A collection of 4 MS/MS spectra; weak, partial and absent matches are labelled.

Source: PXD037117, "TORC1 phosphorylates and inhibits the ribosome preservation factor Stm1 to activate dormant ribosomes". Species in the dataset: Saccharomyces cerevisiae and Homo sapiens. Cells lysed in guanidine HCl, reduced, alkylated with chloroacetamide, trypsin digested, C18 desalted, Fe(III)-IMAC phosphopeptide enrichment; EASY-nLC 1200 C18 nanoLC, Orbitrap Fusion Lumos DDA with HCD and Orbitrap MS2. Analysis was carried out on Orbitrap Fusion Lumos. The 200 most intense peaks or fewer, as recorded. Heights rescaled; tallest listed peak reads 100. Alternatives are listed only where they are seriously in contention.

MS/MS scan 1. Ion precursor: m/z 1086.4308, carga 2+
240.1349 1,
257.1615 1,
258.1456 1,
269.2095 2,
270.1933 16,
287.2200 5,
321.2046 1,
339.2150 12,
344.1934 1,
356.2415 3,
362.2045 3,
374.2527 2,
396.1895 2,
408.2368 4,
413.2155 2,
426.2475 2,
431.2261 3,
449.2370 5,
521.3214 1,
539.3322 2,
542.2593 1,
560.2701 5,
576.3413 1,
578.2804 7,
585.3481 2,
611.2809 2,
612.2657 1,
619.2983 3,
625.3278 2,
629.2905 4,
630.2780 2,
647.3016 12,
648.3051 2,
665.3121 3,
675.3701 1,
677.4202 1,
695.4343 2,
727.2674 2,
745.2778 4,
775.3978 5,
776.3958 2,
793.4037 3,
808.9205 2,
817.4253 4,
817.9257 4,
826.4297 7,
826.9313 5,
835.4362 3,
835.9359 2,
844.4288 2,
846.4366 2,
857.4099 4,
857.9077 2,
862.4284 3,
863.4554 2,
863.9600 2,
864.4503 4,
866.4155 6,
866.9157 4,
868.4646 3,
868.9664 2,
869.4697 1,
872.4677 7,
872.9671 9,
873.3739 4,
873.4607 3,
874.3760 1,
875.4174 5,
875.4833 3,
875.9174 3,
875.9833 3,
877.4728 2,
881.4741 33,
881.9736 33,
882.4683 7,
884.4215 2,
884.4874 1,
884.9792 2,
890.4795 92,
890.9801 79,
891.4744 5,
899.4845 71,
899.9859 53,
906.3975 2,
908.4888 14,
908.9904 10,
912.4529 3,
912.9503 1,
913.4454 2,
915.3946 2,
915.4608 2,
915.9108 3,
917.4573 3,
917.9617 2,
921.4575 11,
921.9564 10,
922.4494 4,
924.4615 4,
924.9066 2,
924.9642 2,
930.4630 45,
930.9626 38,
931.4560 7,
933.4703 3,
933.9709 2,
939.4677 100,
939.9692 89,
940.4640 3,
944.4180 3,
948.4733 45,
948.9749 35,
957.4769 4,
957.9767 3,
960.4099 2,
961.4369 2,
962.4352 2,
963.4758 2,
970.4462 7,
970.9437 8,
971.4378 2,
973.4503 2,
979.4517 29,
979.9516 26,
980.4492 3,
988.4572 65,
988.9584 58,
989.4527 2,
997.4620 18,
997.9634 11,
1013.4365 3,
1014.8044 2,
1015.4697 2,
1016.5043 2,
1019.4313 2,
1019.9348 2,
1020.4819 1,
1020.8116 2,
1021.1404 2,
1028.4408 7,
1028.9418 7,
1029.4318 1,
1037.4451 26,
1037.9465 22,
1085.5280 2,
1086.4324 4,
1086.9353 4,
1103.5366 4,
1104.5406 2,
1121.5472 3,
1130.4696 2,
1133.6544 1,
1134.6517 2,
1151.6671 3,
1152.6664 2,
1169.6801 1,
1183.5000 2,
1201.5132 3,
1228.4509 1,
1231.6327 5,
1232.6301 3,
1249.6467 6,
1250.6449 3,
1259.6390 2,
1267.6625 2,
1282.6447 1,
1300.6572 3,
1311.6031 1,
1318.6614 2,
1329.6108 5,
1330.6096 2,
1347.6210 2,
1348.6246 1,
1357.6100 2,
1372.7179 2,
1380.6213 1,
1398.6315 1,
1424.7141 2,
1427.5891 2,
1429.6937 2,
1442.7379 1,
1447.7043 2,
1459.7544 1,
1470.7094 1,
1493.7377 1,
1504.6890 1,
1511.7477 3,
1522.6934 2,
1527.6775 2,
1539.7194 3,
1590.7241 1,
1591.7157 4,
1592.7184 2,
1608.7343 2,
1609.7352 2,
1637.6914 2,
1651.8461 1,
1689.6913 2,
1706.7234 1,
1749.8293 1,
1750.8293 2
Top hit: RLS[+79.9663]S[+79.9663]LRAS[+79.9663]TSKS[+79.9663]ESSQK (prob. 60%) or RLS[+79.9663]S[+79.9663]LRAST[+79.9663]SKS[+79.9663]ESSQK (prob. 10%) or RLS[+79.9663]S[+79.9663]LRAS[+79.9663]TS[+79.9663]KSESSQK (prob. 10%) or RLS[+79.9663]SLRAS[+79.9663]T[+79.9663]SKS[+79.9663]ESSQK (prob. 5%)
Same sequence; the site is what is uncertain.
Precursor neutral mass: 2170.847 Da
Peak assignments, taking the likeliest candidate:
y3 362.2045
y4 449.2370
y5 578.2804
y6 745.2778
y8 960.4099
y10 1228.4509
b2 270.1933
b6 873.3739
b7 944.4180
b11 1427.5891
y2-H2O 257.1615
y2-NH3 258.1456
y3-H2O 344.1934
y4-H2O 431.2261
y5-H2O 560.2701
y6-H3PO4 647.3016
y6-H2O 727.2674
y8-H3PO4 862.4284
y9-H3PO4 963.4758
y10-H3PO4 1130.4696
y12-H3PO4 1357.6100
y13-H3PO4 1470.7094
y14-H3PO4 1637.6914
b3-H3PO4 339.2150
b5-H3PO4 619.2983
b6-H3PO4 775.3978
b7-H3PO4 846.4366
b8-H3PO4 1013.4365
b10-H3PO4 1201.5132
b11-H3PO4 1329.6108
b11-H3PO4(2+) 665.3121
precursor-H3PO4(2+) 1037.4451
precursor(2+) 1086.4324
y6-H3PO4 13C 648.3051
b6-H3PO4 13C 776.3958
b6 13C 874.3760
precursor-H3PO4(2+) 13C 1037.9465
precursor(2+) 13C 1086.9353
b11-H3PO4 13C 1330.6096

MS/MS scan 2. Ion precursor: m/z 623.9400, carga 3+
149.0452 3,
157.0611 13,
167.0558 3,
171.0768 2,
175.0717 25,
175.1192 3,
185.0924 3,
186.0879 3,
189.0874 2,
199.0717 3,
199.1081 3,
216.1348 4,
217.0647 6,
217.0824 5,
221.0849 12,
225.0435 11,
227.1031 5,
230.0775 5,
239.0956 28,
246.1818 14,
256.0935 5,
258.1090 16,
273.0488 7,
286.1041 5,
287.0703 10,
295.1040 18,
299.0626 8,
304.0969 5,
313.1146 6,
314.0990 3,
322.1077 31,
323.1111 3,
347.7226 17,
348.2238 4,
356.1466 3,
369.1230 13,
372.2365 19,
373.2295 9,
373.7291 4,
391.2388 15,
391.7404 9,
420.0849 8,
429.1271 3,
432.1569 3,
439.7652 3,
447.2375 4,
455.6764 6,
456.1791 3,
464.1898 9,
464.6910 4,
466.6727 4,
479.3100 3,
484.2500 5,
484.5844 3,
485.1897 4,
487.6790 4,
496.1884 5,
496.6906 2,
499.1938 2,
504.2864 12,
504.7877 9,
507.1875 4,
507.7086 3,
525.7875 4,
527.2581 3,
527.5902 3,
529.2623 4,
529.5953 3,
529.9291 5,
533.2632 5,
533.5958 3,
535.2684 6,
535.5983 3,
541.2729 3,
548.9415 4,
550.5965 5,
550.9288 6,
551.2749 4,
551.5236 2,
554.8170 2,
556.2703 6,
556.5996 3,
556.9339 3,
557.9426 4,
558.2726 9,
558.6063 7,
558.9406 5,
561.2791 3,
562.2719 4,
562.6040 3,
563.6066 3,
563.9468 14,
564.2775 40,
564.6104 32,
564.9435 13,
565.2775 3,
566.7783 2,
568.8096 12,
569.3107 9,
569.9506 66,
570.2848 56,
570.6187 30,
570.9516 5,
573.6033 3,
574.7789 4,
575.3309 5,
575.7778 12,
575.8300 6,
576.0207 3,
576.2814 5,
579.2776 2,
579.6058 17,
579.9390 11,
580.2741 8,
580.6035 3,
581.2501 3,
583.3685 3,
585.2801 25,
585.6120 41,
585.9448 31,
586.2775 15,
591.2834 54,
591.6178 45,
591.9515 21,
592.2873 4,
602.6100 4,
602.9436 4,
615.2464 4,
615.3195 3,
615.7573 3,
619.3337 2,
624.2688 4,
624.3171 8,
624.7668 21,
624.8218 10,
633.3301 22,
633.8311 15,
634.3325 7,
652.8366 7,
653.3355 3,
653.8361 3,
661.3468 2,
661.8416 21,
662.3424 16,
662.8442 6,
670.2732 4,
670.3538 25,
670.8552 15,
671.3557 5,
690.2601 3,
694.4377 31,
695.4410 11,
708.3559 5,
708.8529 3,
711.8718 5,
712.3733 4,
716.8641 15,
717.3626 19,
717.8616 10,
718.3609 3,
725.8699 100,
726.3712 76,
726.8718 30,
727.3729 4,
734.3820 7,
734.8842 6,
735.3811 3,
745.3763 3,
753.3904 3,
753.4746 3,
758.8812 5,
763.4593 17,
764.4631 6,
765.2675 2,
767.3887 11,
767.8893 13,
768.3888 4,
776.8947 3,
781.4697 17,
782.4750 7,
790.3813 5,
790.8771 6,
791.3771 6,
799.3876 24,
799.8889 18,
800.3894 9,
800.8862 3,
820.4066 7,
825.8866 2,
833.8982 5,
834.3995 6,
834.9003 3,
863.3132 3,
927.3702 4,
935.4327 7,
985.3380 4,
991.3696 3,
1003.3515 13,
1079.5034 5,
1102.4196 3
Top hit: SKRPPKSPEEEGQM[+15.9949]S[+79.9663]S (prob. 85%) or SKRPPKSPEEEGQM[+15.9949]SS[+79.9663] (prob. 10%)
Same sequence; the site is what is uncertain.
Modifications: oxidation on M14 and phosphorylation on S15 | Matched intensity: 45% | Precursor neutral mass: 1868.798 Da
Peak assignments, taking the likeliest candidate:
y2 273.0488
y3 420.0849
b2 216.1348
b3 372.2365
b6 694.4377
b6(2+) 347.7226
b7 781.4697
b7(2+) 391.2388
b8(2+) 439.7652
b9(2+) 504.2864
b10(2+) 568.8096
b11(2+) 633.3301
b12(2+) 661.8416
b13(2+) 725.8699
b14(2+) 799.3876
y2-H3PO4 175.0717
y3-H3PO4 322.1077
y5-H3PO4 507.1875
y7-H3PO4 765.2675
y9-H3PO4 991.3696
b2-NH3 199.1081
b7-H2O 763.4593
b12-H2O(2+) 652.8366
b13-H2O(2+) 716.8641
b13-NH3(2+) 717.3626
b14-H2O(2+) 790.3813
b14-NH3(2+) 790.8771
b15-H3PO4(2+) 833.8982
a7 753.4746
precursor-H3PO4(3+) 591.2834
precursor-CH4SO(3+) 602.6100
int. SP 185.0924
int. GQ 186.0879
int. PE 227.1031
int. PEE 356.1466
int. KRPP 479.3100
int. PEEE 485.1897
int. PEEEGQ 670.2732
y3-H3PO4 13C 323.1111
b6(2+) 13C 348.2238
b7(2+) 13C 391.7404
b9(2+) 13C 504.7877
b10(2+) 13C 569.3107
precursor-H3PO4(3+) 13C 591.6178
precursor-H3PO4(3+) 13C2 591.9515
precursor-H3PO4(3+) 13C3 592.2873
precursor-CH4SO(3+) 13C 602.9436
b11(2+) 13C 633.8311
b11(2+) 13C2 634.3325
b12-H2O(2+) 13C 653.3355
b12-H2O(2+) 13C2 653.8361
b12(2+) 13C 662.3424
b12(2+) 13C2 662.8442
b6 13C 695.4410
b13-NH3(2+) 13C 717.8616
b13-NH3(2+) 13C2 718.3609
b13(2+) 13C 726.3712
b13(2+) 13C2 726.8718
b13(2+) 13C3 727.3729
b7-H2O 13C 764.4631
b7 13C 782.4750
b14-NH3(2+) 13C 791.3771
b14(2+) 13C 799.8889
b14(2+) 13C2 800.3894
b14(2+) 13C3 800.8862
b15-H3PO4(2+) 13C 834.3995
b15-H3PO4(2+) 13C2 834.9003

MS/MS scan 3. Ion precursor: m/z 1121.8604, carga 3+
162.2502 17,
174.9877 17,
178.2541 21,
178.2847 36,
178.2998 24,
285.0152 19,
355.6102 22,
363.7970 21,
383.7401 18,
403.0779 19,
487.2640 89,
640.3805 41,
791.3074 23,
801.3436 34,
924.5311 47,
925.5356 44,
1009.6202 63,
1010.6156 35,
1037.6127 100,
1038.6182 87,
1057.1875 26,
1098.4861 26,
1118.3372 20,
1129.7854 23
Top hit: no peptide assigned
Precursor neutral mass: 3362.559 Da

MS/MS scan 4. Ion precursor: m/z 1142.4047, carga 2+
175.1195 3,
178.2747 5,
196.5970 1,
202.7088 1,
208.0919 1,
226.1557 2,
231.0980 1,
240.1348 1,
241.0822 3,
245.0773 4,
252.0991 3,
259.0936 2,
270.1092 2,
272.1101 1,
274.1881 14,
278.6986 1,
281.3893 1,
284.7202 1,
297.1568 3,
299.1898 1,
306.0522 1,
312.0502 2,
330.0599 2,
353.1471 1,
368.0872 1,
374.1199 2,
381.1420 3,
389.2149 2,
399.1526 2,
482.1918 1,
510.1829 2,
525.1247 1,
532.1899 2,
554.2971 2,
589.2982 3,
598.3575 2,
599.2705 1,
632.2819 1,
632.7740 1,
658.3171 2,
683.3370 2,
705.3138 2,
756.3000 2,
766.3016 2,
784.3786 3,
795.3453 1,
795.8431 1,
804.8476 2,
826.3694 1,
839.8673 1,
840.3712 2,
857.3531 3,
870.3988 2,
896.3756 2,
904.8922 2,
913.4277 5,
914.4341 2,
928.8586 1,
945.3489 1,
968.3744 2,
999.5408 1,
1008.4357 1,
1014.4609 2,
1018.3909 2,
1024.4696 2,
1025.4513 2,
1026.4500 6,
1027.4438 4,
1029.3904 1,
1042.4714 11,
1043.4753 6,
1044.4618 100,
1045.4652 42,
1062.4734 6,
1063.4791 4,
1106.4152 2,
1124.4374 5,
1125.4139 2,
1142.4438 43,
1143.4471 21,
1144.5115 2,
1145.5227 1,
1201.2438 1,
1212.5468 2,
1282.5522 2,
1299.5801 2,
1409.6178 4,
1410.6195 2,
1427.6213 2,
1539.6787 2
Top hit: KPAQEETEET[+79.9663]SSQES[+79.9663]AEED (prob. 40%) or KPAQEETEETS[+79.9663]SQES[+79.9663]AEED (prob. 35%) or KPAQEETEETSS[+79.9663]QES[+79.9663]AEED (prob. 25%)
Same sequence; the site is what is uncertain.
Precursor neutral mass: 2282.795 Da
Peak assignments, taking the likeliest candidate:
b2 226.1557
b5 554.2971
b6 683.3370
b7 784.3786
b8 913.4277
b9 1042.4714
y2-H2O 245.0773
y3-H2O 374.1199
y5-H3PO4 532.1899
b9-H2O 1024.4696
b9-NH3 1025.4513
b11-H3PO4 1212.5468
b12-H3PO4 1299.5801
b13-H3PO4 1427.6213
b8 13C 914.4341
b9 13C 1043.4753